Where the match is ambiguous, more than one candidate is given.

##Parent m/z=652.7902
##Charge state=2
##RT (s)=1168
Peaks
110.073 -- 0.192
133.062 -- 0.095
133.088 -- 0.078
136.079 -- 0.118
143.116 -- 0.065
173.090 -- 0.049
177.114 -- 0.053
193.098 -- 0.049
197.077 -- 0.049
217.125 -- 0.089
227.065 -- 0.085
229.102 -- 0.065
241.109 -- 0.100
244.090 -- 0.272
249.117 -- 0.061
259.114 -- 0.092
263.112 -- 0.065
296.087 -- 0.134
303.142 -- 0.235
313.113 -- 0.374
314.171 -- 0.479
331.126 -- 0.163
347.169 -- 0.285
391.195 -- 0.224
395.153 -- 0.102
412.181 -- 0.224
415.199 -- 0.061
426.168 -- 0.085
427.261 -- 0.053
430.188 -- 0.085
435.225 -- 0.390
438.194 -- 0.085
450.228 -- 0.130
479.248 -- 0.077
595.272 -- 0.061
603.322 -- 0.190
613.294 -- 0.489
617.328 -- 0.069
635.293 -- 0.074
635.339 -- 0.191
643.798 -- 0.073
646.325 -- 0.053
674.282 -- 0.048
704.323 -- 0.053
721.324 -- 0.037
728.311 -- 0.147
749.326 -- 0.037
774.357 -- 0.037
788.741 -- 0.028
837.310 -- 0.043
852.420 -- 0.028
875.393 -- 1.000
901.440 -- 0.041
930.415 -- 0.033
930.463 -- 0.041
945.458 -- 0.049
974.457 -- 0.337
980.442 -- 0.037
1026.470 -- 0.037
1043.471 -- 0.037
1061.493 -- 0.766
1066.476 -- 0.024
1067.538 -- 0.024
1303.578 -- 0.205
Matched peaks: 450.228 is y4; 613.294 is y5; 728.311 is y6; 875.393 is y7; 438.194 is y7 2+; 974.457 is y8; 1061.493 is y9; 595.272 is y10 2+; 244.090 is b2; 331.126 is b3; 430.188 is b4; 1043.471 is y9-H2O; 227.065 is b2-NH3; 313.113 is b3-H2O; 412.181 is b4-H2O; 674.282 is b6-H2O; 643.798 is prec-H2O 2+
ID: DQSVFDYSTSR
ID confidence: high, 99%
Close rivals: nothing close
PTMs: none
Calculated monoisotopic mass: 1303.5681 Da
Matched intensity: 48%
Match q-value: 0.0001
Measured neutral mass: 1303.566 Da
Residues the ladder does not order: S8-R11

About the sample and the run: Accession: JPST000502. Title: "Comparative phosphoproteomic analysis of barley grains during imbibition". The study asks how after-ripening, which reduces grain dormancy, changes phosphosignaling in barley embryos during water imbibition. Freshly harvested and after-ripened half-grains were imbibed for 0, 1, 3 and 10 h, and the phosphoproteomes of the dissected embryos were compared. Embryos from imbibed half-grains were extracted in 8 M urea, digested with Lys-C and trypsin, and SDB-XC desalted. Phosphopeptides were enriched by HAMMOC titania tips and analysed by LC-MS/MS on a TripleTOF 5600. Recorded for this sample: organism: Hordeum vulgare; strain: Golden Promise; material: embryo; extract: phosphopeptide enrichment (HAMMOC, titania). Cleaved with trypsin. Measured on TripleTOF 5600.